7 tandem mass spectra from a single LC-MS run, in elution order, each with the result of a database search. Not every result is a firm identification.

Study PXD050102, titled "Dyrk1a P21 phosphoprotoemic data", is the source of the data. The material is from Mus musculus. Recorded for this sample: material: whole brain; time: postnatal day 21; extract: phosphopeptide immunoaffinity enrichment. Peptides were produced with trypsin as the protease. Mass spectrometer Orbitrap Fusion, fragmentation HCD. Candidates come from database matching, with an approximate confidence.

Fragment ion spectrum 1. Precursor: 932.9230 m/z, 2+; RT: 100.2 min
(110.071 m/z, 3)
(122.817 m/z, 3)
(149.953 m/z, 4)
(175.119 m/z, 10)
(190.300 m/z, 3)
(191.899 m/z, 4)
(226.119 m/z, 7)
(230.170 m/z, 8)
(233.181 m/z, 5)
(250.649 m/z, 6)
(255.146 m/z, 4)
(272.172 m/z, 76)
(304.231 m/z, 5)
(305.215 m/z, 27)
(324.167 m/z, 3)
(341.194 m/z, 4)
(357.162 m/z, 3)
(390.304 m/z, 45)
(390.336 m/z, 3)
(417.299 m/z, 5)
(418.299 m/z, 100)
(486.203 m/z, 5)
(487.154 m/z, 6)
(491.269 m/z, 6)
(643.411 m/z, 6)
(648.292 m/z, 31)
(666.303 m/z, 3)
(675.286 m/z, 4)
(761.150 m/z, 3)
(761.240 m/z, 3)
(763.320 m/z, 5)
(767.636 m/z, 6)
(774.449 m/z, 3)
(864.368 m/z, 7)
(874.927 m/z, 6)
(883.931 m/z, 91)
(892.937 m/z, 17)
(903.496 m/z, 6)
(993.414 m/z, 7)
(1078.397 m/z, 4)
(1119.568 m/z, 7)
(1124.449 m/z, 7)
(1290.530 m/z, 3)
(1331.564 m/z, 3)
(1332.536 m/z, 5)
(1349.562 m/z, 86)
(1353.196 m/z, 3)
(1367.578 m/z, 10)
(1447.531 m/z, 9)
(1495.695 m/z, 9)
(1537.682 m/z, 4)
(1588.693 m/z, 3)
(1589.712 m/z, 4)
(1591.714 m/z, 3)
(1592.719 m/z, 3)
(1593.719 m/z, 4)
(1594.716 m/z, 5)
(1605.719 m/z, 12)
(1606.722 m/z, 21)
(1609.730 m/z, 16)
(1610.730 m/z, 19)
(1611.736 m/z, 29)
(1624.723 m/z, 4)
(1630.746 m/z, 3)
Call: (tmtpro)-LPQMETDC(cam)FS(ph)PR
Reliability: 0.99
Intensity explained: 68% | Backbone bonds with an ion: 7 of 11 | Protein match: Isoform 5 of E3 ubiquitin-protein ligase UBR4 (Ubr4, A2AN08-5)
Peaks accounted for: 175.119 = y1+, 226.119 = internal-PQ, 255.146 = y2-NH3+, 272.172 = y2+, 305.215 = whole tag, 341.194 = y3-H3PO4+, 357.162 = internal-PQM, 390.304 = a1+, 418.299 = b1+, 486.203 = internal-PQME, 643.411 = b3+, 648.292 = y5-H3PO4+, 675.286 = y11-H3PO4++, 763.320 = y6-H3PO4+, 774.449 = b4+, 864.368 = y7-H3PO4+, 883.931 = precursor-H3PO4++, 903.496 = b5+, 993.414 = y8-H3PO4+, 1119.568 = b7+, 1124.449 = y9-H3PO4+, 1349.562 = y11-H3PO4+, 1447.531 = y11+, 1495.695 = b10-H3PO4+

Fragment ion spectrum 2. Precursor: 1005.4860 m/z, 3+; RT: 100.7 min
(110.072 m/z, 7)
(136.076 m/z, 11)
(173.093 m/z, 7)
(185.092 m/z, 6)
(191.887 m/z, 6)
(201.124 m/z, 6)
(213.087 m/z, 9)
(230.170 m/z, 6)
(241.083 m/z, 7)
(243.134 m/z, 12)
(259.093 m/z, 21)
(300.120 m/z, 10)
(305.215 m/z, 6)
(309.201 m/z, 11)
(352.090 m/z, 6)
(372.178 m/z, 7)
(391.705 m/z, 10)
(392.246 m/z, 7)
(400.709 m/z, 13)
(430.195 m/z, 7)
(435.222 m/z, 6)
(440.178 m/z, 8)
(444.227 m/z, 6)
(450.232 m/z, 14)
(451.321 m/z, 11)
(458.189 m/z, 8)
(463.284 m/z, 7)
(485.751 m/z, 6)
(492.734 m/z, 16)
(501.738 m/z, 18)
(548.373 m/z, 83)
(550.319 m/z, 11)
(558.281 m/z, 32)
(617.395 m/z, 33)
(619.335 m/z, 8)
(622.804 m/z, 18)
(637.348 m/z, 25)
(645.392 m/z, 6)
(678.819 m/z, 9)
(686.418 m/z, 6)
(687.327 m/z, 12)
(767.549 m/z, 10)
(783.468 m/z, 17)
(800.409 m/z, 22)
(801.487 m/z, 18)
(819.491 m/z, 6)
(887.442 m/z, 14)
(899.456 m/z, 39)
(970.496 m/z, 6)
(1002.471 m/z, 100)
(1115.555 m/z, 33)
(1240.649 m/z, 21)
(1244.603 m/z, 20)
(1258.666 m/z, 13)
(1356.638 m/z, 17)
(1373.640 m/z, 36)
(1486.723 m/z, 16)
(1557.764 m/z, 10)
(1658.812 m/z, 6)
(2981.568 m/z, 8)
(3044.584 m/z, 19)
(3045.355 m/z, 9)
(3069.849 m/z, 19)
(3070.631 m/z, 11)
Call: (tmtpro)-SASSYSDIEEIATPDSSAPSS(ph)PK(tmtpro)
Reliability: 0.99
Intensity explained: 69% | Backbone bonds with an ion: 17 of 22 | Protein match: Neuron navigator 1 (Nav1, Q8CH77)
Peaks accounted for: 136.076 = Y immonium, 173.093 = internal-AT, 185.092 = internal-PS, 213.087 = internal-PD, 241.083 = internal-EE-H2O, 243.134 = internal-IE, 259.093 = internal-EE, 300.120 = internal-PDS, 305.215 = whole tag, 309.201 = y3-H3PO4++, 352.090 = internal-PSS(ph), 372.178 = internal-IEE, 392.246 = b1+, 450.232 = y5++, 451.321 = y1+, 458.189 = internal-PDSSA, 463.284 = b2+, 485.751 = y6++, 548.373 = y2+, 550.319 = b3+, 617.395 = y3-H3PO4+, 619.335 = b4-H2O+, 637.348 = b4+, 678.819 = y10++, 800.409 = b5+, 801.487 = y5-H3PO4+, 887.442 = b6+, 899.456 = y5+, 970.496 = y6+, 1002.471 = b7+, 1115.555 = b8+, 1244.603 = b9+, 1258.666 = y10-H3PO4+, 1356.638 = y10+, 1373.640 = b10+, 1486.723 = b11+, 1557.764 = b12+, 1658.812 = b13+

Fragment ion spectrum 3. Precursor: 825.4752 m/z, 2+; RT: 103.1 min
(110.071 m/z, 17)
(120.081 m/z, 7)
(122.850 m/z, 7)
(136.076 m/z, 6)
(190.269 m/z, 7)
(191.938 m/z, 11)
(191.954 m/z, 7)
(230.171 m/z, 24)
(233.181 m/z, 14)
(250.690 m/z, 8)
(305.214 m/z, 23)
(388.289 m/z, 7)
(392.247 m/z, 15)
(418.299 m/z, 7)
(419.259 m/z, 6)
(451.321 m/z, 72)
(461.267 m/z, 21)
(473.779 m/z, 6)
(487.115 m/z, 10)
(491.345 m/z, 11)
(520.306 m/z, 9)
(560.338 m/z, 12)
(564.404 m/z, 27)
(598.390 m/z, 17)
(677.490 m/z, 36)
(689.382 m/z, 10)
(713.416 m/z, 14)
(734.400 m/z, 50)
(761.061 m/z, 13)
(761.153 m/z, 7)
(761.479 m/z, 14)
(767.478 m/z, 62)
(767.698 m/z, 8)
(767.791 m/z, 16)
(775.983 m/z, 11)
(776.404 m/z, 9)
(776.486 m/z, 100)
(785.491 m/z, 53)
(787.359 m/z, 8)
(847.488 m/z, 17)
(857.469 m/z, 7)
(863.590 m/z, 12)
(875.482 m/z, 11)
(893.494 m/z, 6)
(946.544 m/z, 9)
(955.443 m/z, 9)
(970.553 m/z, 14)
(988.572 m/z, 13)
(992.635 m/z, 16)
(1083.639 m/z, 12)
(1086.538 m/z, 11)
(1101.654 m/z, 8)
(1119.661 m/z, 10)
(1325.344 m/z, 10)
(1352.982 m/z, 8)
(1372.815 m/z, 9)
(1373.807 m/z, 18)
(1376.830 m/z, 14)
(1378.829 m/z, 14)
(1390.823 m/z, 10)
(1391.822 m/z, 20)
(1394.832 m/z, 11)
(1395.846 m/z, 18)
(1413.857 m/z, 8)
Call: (tmtpro)-SS(ph)VESVLIK(tmtpro)
Reliability: 0.98
Intensity explained: 38% | Backbone bonds with an ion: 6 of 8 | Protein match: Guanine nucleotide exchange protein SMCR8 (Smcr8, Q3UMB5)
Peaks accounted for: 305.214 = whole tag, 392.247 = b1+, 451.321 = y1+, 461.267 = b2-H3PO4+, 560.338 = b3-H3PO4+, 564.404 = y2+, 677.490 = y3+, 689.382 = b4-H3PO4+, 776.486 = precursor-H3PO4++, 787.359 = b4+, 863.590 = y5+, 875.482 = b6-H3PO4+, 955.443 = b6-H2O+, 988.572 = b7-H3PO4+, 992.635 = y6+, 1086.538 = b7+, 1101.654 = b8-H3PO4+

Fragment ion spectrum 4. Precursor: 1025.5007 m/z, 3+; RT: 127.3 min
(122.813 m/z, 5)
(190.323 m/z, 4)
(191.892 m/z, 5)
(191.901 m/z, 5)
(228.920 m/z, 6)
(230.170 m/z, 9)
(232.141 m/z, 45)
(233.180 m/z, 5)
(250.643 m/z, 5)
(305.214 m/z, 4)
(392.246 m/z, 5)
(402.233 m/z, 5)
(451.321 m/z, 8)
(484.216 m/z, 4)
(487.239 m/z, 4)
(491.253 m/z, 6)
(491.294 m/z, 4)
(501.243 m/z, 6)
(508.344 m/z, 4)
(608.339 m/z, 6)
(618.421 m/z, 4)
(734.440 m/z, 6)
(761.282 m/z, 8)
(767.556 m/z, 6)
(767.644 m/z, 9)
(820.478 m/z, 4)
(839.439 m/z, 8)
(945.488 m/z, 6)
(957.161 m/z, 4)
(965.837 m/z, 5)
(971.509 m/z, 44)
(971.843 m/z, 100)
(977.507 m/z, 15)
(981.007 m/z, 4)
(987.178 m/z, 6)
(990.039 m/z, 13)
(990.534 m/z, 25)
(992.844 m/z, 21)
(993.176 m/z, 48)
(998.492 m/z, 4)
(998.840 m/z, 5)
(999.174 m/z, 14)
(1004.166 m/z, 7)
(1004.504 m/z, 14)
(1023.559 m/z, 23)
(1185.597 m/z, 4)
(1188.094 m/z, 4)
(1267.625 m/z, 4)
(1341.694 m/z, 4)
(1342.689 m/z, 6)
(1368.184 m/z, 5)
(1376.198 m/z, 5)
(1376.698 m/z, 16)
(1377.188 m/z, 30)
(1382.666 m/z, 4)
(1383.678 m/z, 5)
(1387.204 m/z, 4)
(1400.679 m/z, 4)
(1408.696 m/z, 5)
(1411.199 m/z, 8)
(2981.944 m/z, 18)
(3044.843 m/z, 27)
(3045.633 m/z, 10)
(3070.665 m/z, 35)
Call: (tmtpro)-SFS(ph)M(ox)QDLTLIRDEDALPLQGPDGR
Reliability: 0.85
Next best: something unlisted 0.15
Intensity explained: 33% | Backbone bonds with an ion: 8 of 23 | Protein match: Receptor expression-enhancing protein 2 (Reep2, Q8VCD6)
Peaks accounted for: 232.141 = y2+, 305.214 = whole tag, 392.246 = b1+, 484.216 = y5-NH3+, 501.243 = y5+, 608.339 = b3-H3PO4+, 839.439 = y8+, 990.039 = y18++, 990.534 = y18++ iso1, 992.844 = precursor-H3PO4+++, 993.176 = precursor-H3PO4+++ iso1, 1004.166 = precursor-CH4SO+++, 1004.504 = precursor-CH4SO+++ iso1, 1023.559 = y10+, 1267.625 = y12+, 1382.666 = y13+, 1383.678 = y13+ iso1

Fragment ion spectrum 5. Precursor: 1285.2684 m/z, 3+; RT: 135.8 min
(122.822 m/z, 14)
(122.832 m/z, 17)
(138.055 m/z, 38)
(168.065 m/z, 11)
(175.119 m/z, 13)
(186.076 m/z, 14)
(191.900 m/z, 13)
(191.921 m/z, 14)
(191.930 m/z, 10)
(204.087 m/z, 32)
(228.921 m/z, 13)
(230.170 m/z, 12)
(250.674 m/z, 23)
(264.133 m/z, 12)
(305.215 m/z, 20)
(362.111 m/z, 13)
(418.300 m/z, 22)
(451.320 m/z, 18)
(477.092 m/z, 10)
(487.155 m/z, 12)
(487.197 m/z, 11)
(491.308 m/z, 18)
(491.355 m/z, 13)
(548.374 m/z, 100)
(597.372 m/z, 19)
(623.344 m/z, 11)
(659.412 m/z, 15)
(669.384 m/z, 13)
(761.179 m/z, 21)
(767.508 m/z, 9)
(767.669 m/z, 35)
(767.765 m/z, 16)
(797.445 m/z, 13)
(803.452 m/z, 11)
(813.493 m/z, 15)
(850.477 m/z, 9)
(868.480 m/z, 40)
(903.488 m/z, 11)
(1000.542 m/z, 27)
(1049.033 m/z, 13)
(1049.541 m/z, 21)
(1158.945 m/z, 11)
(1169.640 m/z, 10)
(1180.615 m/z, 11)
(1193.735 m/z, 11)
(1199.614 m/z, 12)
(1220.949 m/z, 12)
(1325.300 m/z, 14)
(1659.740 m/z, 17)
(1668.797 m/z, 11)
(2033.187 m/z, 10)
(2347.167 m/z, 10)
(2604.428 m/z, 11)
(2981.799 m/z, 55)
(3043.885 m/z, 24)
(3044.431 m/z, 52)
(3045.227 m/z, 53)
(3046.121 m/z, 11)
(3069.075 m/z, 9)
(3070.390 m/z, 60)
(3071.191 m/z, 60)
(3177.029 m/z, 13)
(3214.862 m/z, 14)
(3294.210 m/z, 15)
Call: (tmtpro)-LS(ph)EEGQEDSGPEDPPS(ph)PPTGTLTTAVQPFHLR
Reliability: 0.35
Next best: (tmtpro)-LSEEGQEDS(ph)GPEDPPS(ph)PPTGTLTTAVQPFHLR 0.20; something unlisted 0.45
Peaks accounted for, taking the likeliest candidate: 175.119 = y1+, 305.215 = whole tag, 418.300 = b1+, 669.384 = y5+, 797.445 = y6+, 868.480 = y16++, 1049.033 = y19++, 1049.541 = y19++ iso1, 1169.640 = y10+, 1659.740 = b13-H3PO4+

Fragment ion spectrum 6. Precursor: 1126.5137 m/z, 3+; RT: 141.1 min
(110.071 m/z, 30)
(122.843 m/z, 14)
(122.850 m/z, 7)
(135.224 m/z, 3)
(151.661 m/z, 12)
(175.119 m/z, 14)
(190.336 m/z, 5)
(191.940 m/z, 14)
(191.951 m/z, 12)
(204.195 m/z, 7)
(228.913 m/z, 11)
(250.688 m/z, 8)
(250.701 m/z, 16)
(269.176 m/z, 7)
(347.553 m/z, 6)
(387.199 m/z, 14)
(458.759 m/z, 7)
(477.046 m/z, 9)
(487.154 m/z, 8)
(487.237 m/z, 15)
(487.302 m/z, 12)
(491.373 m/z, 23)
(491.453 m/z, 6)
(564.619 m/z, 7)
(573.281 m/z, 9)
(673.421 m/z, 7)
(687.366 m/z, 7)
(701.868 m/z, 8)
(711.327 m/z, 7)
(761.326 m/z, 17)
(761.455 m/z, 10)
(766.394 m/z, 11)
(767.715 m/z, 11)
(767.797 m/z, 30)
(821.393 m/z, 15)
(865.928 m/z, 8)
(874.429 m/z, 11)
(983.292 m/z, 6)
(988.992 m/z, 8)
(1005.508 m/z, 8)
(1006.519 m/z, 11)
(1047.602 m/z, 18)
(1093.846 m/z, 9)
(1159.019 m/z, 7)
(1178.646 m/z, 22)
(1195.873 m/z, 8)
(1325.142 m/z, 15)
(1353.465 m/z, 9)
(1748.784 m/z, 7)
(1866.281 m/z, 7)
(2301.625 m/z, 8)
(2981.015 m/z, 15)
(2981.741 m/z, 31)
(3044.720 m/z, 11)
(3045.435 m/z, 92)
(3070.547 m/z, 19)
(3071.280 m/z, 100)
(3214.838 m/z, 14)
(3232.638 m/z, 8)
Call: (tmtpro)-GPTLSSSLMHSESELDS(ph)DDAIFTWPDR
Reliability: 0.85
Next best: something unlisted 0.15
Intensity explained: 22% | Backbone bonds with an ion: 11 of 26
Peaks accounted for: 110.071 = H immonium, 175.119 = y1+, 387.199 = y3+, 573.281 = y4+, 673.421 = b4+, 701.868 = b11++, 766.394 = b12++, 821.393 = y6+, 874.429 = b14++, 1005.508 = y8+, 1047.602 = b8+, 1093.846 = precursor-H3PO4+++, 1178.646 = b9+, 1748.784 = y15-H3PO4+

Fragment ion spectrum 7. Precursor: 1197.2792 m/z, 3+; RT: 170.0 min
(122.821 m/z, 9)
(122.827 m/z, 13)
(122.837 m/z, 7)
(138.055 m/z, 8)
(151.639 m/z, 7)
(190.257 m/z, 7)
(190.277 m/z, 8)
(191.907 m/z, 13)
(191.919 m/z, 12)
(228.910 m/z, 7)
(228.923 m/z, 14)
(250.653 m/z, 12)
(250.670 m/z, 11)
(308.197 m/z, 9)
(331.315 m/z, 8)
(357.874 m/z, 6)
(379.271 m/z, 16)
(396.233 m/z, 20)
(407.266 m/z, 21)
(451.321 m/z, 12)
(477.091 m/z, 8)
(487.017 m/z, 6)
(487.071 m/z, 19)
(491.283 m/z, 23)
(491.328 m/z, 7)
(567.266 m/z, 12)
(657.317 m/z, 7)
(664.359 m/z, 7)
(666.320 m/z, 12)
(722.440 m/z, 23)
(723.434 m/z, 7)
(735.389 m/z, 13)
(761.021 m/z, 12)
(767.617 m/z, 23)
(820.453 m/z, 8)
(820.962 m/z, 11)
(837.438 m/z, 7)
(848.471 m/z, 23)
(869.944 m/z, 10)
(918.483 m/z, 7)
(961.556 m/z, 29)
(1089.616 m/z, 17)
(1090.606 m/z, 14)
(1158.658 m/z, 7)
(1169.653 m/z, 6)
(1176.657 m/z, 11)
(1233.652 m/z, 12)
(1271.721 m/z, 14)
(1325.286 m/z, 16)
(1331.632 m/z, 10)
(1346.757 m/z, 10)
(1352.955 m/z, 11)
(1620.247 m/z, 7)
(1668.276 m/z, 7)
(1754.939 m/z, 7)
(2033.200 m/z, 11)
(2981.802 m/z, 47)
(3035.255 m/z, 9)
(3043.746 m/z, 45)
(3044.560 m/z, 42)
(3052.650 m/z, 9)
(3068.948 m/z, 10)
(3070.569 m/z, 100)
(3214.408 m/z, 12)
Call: (tmtpro)-ETEALLQSIGIS(ph)PEPPLVPTPM(ox)S(ph)PSSK(tmtpro)
Reliability: 0.95
Intensity explained: 31% | Backbone bonds with an ion: 11 of 26 | Protein match: Cytoplasmic dynein 1 intermediate chain 1 (Dync1i1, O88485)
Peaks accounted for: 308.197 = internal-PPL, 396.233 = y5-H3PO4++, 407.266 = internal-PPLV, 451.321 = y1+, 567.266 = y7++, 657.317 = y9-H2O++, 664.359 = b3+, 666.320 = y9++, 722.440 = y4+, 735.389 = b4+, 820.453 = y13-H3PO4++, 820.962 = y13-H3PO4++ iso1, 848.471 = b5+, 961.556 = b6+, 1089.616 = b7+, 1176.657 = b8+, 1233.652 = y9-H3PO4+, 1271.721 = b9-H2O+, 1331.632 = y9+, 1346.757 = b10+, 1754.939 = b14-H3PO4+